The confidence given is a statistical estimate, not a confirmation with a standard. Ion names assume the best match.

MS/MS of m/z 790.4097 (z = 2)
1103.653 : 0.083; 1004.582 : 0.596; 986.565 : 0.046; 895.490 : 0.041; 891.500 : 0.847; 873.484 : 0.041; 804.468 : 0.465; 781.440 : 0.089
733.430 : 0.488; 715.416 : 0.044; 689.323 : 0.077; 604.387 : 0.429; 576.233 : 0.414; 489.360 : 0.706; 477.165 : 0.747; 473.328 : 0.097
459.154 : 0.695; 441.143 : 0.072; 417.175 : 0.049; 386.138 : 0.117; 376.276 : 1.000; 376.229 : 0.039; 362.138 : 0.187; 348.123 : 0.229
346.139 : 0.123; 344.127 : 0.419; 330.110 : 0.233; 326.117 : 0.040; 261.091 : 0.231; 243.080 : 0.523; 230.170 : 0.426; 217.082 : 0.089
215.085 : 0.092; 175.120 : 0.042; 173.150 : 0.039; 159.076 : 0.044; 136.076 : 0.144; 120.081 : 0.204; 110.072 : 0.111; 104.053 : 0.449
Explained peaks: 376.28 y1 | 489.36 y2 | 604.39 y3 | 733.43 y4 | 804.47 y5 | 891.50 y6 | 1004.58 y7 | 1103.65 y8 | 261.09 b2 | 362.14 b3 | 477.17 b4 | 576.23 b5 | 689.32 b6 | 715.42 y4-H2O | 873.48 y6-H2O | 986.57 y7-H2O | 243.08 b2-H2O | 344.13 b3-H2O | 459.15 b4-H2O | 159.08 internal SA | 217.08 internal TD | 330.11 internal MTD-H2O | 348.12 internal MTD | 104.05 imm M | 230.17 cleaved tag
First choice: (+42.01)-SMTDVLSAEDIK(+229.16) [firm, 99%]
Modified residues: acetylation on the N-terminus and a TMT 6/10/11-plex tag on K12
Chemical formula: C64[13C]4H115N14[15N]O25S
Cleavages seen: 10 of 11
Precursor neutral mass: 1578.805 Da
Stretches of unproven order: S1-M2

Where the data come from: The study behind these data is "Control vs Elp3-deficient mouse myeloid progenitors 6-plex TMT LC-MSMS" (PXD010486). The sample derives from Mus musculus. Recorded for this sample: material: bone marrow myeloid progenitor cells (Lineage- Sca1- Kit+); genotypes mixed: control (Elp3 floxed) and Elp3-deficient (Elp3 floxed vav-iCre), 3 each. Cleavage enzyme: trypsin. The data come from Q Exactive.